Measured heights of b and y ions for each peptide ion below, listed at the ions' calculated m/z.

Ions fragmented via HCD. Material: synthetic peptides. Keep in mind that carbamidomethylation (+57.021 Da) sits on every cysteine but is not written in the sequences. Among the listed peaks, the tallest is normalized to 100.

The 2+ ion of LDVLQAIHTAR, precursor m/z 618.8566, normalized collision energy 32
175.119: 9.1 <y1>
229.118: 39.2 <b2>
246.156: 7.0 <y2>
299.177: 0.9 <y5^2>
328.187: 74.4 <b3>
334.696: 2.3 <y6^2>
347.204: 19.7 <y3>
398.725: 10.3 <y7^2>
441.271: 11.1 <b4>
455.267: 30.9 <y8^2>
484.263: 47.1 <y4>
496.282: 3.9 <b9^2>
504.801: 24.7 <y9^2>
562.315: 13.7 <y10^2>
569.329: 4.4 <b5>
597.347: 41.1 <y5>
640.366: 9.7 <b6>
668.384: 88.4 <y6>
753.451: 2.4 <b7>
796.442: 100.0 <y7>
890.509: 3.3 <b8>
909.526: 49.4 <y8>
991.557: 2.7 <b9>
1008.595: 11.5 <y9>
1123.622: 5.8 <y10>

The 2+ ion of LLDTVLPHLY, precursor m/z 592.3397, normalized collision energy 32
182.081: 2.1 <y1>
227.175: 29.9 <b2>
295.165: 2.6 <y2>
342.202: 13.8 <b3>
432.224: 23.6 <y3>
443.250: 5.9 <b4>
529.277: 100.0 <y4>
542.318: 3.3 <b5>
642.361: 25.2 <y5>
741.429: 6.9 <y6>
842.477: 14.5 <y7>
889.514: 2.3 <b8>
957.504: 53.0 <y8>
1070.588: 8.3 <y9>

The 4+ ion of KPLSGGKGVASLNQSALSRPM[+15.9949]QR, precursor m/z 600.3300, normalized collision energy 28
175.119: 3.1 <y1>
226.155: 6.9 <b2>
334.708: 3.7 <b7^2>
339.239: 5.3 <b3>
363.219: 1.7 <b8^2>
412.753: 13.0 <b9^2>
426.271: 4.0 <b4>
448.272: 12.8 <b10^2>
452.245: 1.6 <y7^2>
483.293: 1.8 <b5>
487.764: 5.1 <y8^2>
491.788: 5.0 <b11^2>
499.279: 2.0 <b16^3>
525.607: 3.0 <y14^3>
531.280: 15.5 <y9^2>
540.314: 7.5 <b6>
547.266: 3.1 <y4>
548.330: 7.7 <b12^2>
595.309: 22.2 <y10^2>
605.351: 5.8 <b13^2>
620.335: 9.8 <y17^3>
652.330: 43.1 <y11^2>
658.350: 4.6 <y19^3>
668.409: 10.3 <b7>
687.360: 19.1 <y20^3>
708.872: 18.2 <y12^2>
725.055: 23.4 <y21^3>
752.388: 42.5 <y13^2>
757.406: 100.0 <y22^3>
787.907: 44.2 <y14^2>
824.499: 2.6 <b9>
837.441: 2.5 <y15^2>
865.952: 8.7 <y16^2>
895.536: 2.3 <b10>

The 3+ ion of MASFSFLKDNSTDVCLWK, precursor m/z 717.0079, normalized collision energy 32
147.113: 56.2 <y1>
203.085: 100.0 <b2>
290.117: 47.7 <b3>
333.192: 76.2 <y2>
446.276: 23.4 <y3>
606.307: 39.1 <y4>
683.327: 34.2 <y11^2>
705.375: 54.6 <y5>
739.869: 26.8 <y12^2>
813.403: 30.1 <y13^2>
820.402: 31.8 <y6>
856.919: 35.8 <y14^2>
912.465: 16.7 <b8>
921.450: 29.4 <y7>
930.453: 21.2 <y15^2>
973.969: 52.8 <y16^2>
1008.482: 24.1 <y8>
1009.488: 46.6 <y17^2>
1027.492: 6.4 <b9>
1122.525: 21.1 <y9>
1237.552: 51.0 <y10>
1365.647: 25.2 <y11>
1478.731: 11.9 <y12>

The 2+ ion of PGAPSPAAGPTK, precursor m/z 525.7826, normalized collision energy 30
147.113: 5.9 <y1>
155.081: 53.4 <b2>
226.119: 94.8 <b3>
248.160: 1.1 <y2>
321.184: 4.8 <y7^2>
323.171: 5.1 <b4>
345.213: 4.2 <y3>
364.701: 1.7 <y8^2>
402.235: 9.9 <y4>
410.203: 5.7 <b5>
413.227: 29.6 <y9^2>
448.745: 11.6 <y10^2>
473.272: 5.9 <y5>
507.256: 1.9 <b6>
544.309: 1.4 <y6>
578.293: 1.8 <b7>
641.362: 29.0 <y7>
649.330: 2.6 <b8>
706.352: 2.5 <b9>
728.394: 13.0 <y8>
825.446: 100.0 <y9>
896.484: 12.0 <y10>
904.452: 1.8 <b11>
953.505: 30.3 <y11>

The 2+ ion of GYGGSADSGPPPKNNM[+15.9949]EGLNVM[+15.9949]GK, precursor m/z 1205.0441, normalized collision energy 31
204.134: 19.6 <y2>
351.170: 100.0 <y3>
450.238: 48.6 <y4>
564.281: 42.0 <y5>
608.231: 17.6 <b7>
677.365: 6.5 <y6>
695.263: 11.0 <b8>
734.387: 31.5 <y7>
752.285: 17.5 <b9>
829.405: 24.0 <y15^2>
857.916: 6.3 <y16^2>
863.429: 10.6 <y8>
901.432: 43.1 <y17^2>
958.946: 13.6 <y18^2>
980.429: 11.6 <b20^2>
1010.465: 8.9 <y9>
1029.963: 6.5 <b21^2>
1037.980: 8.9 <y20^2>
1066.491: 8.3 <y21^2>
1095.002: 10.8 <y22^2>
1124.507: 14.0 <y10>
1171.538: 12.4 <b13>
1238.550: 16.7 <y11>
1285.581: 16.1 <b14>
1399.624: 26.1 <b15>
1463.698: 8.3 <y13>
1546.659: 7.2 <b16>
1560.751: 15.9 <y14>
1657.804: 8.2 <y15>
1845.807: 7.0 <b19>

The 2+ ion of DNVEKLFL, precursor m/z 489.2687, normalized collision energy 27
132.102: 58.0 <y1>
230.077: 100.0 <b2>
279.170: 30.0 <y2>
329.146: 16.0 <b3>
350.187: 0.6 <b6^2>
374.734: 8.7 <y6^2>
392.254: 2.9 <y3>
423.721: 1.8 <b7^2>
431.755: 2.1 <y7^2>
458.188: 7.2 <b4>
520.349: 21.1 <y4>
586.283: 6.0 <b5>
649.392: 65.7 <y5>
699.367: 33.3 <b6>
748.460: 44.7 <y6>
846.436: 26.7 <b7>

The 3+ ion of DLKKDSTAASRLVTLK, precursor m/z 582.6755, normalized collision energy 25
147.113: 56.5 <y1>
229.118: 18.6 <b2>
260.197: 11.8 <y2>
631.359: 52.4 <y12^2>
693.391: 15.6 <b13^2>
695.407: 100.0 <y13^2>
743.915: 24.2 <b14^2>
759.454: 26.8 <y14^2>
800.457: 37.0 <b15^2>

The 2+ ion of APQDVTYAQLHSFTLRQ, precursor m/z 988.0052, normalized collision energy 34
147.076: 3.0 <y1>
169.097: 20.9 <b2>
297.156: 8.9 <b3>
303.178: 10.8 <y2>
412.183: 64.5 <b4>
416.262: 9.0 <y3>
501.280: 2.0 <y8^2>
511.251: 27.2 <b5>
517.309: 18.4 <y4>
600.828: 5.2 <y10^2>
612.299: 10.3 <b6>
664.378: 18.2 <y5>
682.359: 5.2 <y11^2>
732.883: 8.4 <y12^2>
751.410: 54.2 <y6>
775.362: 7.8 <b7>
782.418: 7.3 <y13^2>
839.931: 5.9 <y14^2>
846.399: 3.9 <b8>
888.469: 72.8 <y7>
903.960: 3.6 <y15^2>
914.971: 3.8 <b16^2>
952.487: 19.4 <y16^2>
974.458: 5.4 <b9>
1001.553: 47.0 <y8>
1087.542: 3.8 <b10>
1129.611: 50.2 <y9>
1200.648: 75.7 <y10>
1224.601: 4.8 <b11>
1311.633: 2.0 <b12>
1363.712: 63.3 <y11>
1464.759: 100.0 <y12>
1563.828: 22.5 <y13>
1678.855: 27.7 <y14>
1806.913: 15.1 <y15>